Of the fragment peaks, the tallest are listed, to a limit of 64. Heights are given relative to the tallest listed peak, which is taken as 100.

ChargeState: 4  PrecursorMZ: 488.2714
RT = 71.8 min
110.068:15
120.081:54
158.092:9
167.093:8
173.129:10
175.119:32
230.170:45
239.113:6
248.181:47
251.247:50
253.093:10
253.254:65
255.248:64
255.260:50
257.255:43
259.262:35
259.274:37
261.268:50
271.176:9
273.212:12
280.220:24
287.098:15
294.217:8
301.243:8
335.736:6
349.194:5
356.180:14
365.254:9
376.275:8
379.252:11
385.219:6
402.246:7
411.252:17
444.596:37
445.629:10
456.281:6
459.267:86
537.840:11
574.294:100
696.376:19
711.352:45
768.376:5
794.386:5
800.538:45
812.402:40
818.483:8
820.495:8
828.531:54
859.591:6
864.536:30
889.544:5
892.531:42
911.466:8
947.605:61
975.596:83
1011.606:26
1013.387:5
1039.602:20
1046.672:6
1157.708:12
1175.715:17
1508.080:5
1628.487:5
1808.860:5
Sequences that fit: {"(tmt)-K(tmt)M(ox)SAFVTHDGNLR": "high, 90%"}
Mods: a TMT 6/10/11-plex tag on the N-terminus, a TMT 6/10/11-plex tag on K1 and oxidation on M2; Elemental formula: C79[13C]8H142N22[15N]2O24S; Calculated mass: 1949.0559 Da; Mass error: +0.3 ppm; Intensity explained: 48%; Bonds covered: 10 of 12; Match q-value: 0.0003; Observed mass: 1949.056 Da
Assigned peaks: imm. F at 120.081, y(1)-NH3 at 158.092, y(1) at 175.119, whole tag at 230.170, y(2)-NH3 at 271.176, internal-DGN at 287.098, b(1)^2 at 294.217, y(6)^2 at 356.180, y(3)-NH3 at 385.219, y(3) at 402.246, b(3)^2 at 411.252, y(4) at 459.267, y(5) at 574.294, y(6) at 711.352, y(7)-H2O at 794.386, y(7) at 812.402, b(4)-CH4SO at 828.531, a(4) at 864.536, b(4) at 892.531, y(8) at 911.466, b(5)-CH4SO at 975.596, a(5) at 1011.606, b(5) at 1039.602, b(7)-CH4SO at 1175.715

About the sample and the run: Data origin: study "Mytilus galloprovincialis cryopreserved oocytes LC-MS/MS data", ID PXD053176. Biological source: Mytilus galloprovincialis. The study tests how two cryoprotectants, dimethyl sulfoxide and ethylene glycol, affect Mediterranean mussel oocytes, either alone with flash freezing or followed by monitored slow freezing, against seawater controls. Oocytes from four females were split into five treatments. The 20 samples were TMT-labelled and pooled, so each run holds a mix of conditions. Proteins were cut into peptides with trypsin. Spectra were acquired on LTQ Orbitrap Elite.